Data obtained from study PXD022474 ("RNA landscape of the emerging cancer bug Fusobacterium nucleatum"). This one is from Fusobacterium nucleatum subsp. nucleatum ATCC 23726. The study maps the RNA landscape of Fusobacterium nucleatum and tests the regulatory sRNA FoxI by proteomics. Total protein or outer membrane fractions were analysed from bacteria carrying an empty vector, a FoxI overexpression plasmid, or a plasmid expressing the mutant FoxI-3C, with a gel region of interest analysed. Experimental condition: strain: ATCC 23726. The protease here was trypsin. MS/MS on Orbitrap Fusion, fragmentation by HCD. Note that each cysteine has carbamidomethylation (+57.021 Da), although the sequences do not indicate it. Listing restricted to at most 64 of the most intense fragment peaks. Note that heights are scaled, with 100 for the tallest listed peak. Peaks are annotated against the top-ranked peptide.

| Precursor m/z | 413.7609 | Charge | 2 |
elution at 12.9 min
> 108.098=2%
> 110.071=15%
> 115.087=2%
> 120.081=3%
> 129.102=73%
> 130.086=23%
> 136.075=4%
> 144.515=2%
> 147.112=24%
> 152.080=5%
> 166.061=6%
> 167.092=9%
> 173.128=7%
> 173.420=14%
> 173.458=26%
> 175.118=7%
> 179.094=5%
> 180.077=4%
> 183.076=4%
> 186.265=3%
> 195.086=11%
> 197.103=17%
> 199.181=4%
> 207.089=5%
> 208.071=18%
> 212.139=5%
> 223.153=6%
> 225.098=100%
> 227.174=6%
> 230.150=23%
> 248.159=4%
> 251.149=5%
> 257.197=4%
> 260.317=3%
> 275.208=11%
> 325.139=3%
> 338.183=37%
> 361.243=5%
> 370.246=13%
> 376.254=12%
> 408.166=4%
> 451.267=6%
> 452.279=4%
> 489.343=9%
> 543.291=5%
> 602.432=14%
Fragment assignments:
110.071	imm(H)
129.102	y1-H2O
130.086	y1-NH3
147.112	y1
197.103	a2
199.181	int(IL-CO)
207.089	b2-H2O
212.139	int(TK-H2O)
225.098	b2
227.174	int(IL)
230.150	int(TK)
251.149	int(HI)
257.197	y2-H2O
275.208	y2
338.183	b3
361.243	y6-H2O(2+)
370.246	y6(2+)
376.254	y3
451.267	b4
489.343	y4
602.432	y5
Candidate: SHILTKK, very high, 99%
PTMs: none
Theoretical neutral mass: 825.5072 Da
Explained intensity: 72%
Backbone bonds with an ion: 6 of 6
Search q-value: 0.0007
Source protein: Large ribosomal subunit protein bL35 (rpmI, Q8RGH1)
Protein's organism: Fusobacterium nucleatum
Precursor neutral mass: 825.507 Da